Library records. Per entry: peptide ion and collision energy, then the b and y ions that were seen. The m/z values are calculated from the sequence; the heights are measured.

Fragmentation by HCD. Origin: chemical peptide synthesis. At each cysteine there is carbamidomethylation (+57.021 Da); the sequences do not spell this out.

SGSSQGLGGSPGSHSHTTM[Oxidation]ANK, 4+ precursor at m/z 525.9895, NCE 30
131.081 [2] = y2^2+
145.061 [16] = b2
147.113 [3] = y1
232.093 [9] = b3
428.531 [63] = y12^3+
447.183 [4] = b5
457.542 [11] = y13^3+
495.556 [6] = y15^3+
504.205 [21] = b6
521.740 [4] = y9^2+
533.251 [7] = y16^3+
565.256 [5] = y10^2+
593.767 [15] = y11^2+
642.284 [100] = b15^2+
642.294 [100] = y12^2+
681.324 [5] = y6
685.810 [11] = y13^2+
714.320 [16] = y14^2+
731.332 [6] = b9
742.831 [97] = y15^2+
799.373 [5] = y16^2+
818.364 [6] = b10
818.383 [6] = y7
827.884 [13] = y17^2+

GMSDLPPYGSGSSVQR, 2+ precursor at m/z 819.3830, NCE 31
175.119 [2] = y1
189.069 [4] = b2
276.101 [1] = b3
303.178 [1] = y2
391.128 [6] = b4
504.212 [6] = b5
519.254 [6] = y10^2+
567.781 [100] = y11^2+
601.265 [1] = b6
624.323 [1] = y12^2+
633.331 [2] = y6
720.363 [2] = y7
777.385 [7] = y8
861.381 [1] = b8
940.448 [3] = y9
1037.501 [17] = y10
1134.554 [55] = y11
1247.638 [1] = y12

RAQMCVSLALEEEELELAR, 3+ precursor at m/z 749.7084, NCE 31
175.119 [31] = y1
246.156 [36] = y2
324.141 [10] = b5^2+
356.204 [5] = b3
359.240 [41] = y3
373.675 [5] = b6^2+
417.191 [24] = b7^2+
473.733 [13] = b8^2+
487.245 [13] = b4
488.283 [54] = y4
509.252 [34] = b9^2+
565.794 [10] = b10^2+
601.367 [51] = y5
647.275 [17] = b5
730.409 [50] = y6
746.344 [25] = b6
759.358 [4] = b13^2+
833.376 [42] = b7
859.452 [67] = y7
946.460 [49] = b8
946.461 [49] = y16^2+
988.495 [76] = y8
1017.497 [100] = b9
1117.537 [66] = y9
1130.581 [30] = b10
1230.621 [31] = y10
1259.624 [13] = b11
1301.658 [14] = y11
1388.666 [4] = b12